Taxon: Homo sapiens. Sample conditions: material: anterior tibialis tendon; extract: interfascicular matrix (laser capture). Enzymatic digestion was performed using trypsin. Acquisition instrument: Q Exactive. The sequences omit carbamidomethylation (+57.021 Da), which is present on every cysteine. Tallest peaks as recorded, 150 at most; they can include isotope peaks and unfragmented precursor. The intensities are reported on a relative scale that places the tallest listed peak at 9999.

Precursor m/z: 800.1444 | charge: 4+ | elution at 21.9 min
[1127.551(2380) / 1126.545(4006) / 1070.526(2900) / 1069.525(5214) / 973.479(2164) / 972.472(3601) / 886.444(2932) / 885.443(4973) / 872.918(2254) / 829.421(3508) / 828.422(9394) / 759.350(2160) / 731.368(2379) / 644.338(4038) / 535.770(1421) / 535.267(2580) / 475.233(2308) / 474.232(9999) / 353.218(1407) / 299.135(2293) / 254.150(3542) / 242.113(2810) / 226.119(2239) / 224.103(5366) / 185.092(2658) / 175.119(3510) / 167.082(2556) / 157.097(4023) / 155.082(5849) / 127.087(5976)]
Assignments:
mz,ion
175.119,y1
474.232,y4
644.338,y6
731.368,y7
828.422,y8
885.443,y9
972.472,y10
1069.525,y11
535.267,y11++
1126.545,y12
155.082,b2
242.113,b3
299.135,b4
224.103,b3-H2O
127.087,a2
157.097,int. GV
167.082,int. PS-H2O
185.092,int. PS
226.119,int. AGP
254.150,int. PGV
353.218,int. PGVV
475.233,y4 isotope
535.770,y11++ isotope
829.421,y8 isotope
886.444,y9 isotope
973.479,y10 isotope
1070.526,y11 isotope
1127.551,y12 isotope
Best hit: GPSGPP(ox)GPDGNKGEPGVVGAVGTAGPSGPSGLP(ox)GER [less likely, 20%] or GPSGPPGPDGNKGEP(ox)GVVGAVGTAGPSGPSGLP(ox)GER [less likely, 20%]
The peaks do not settle the modification site.
Observed mass: 3196.548 Da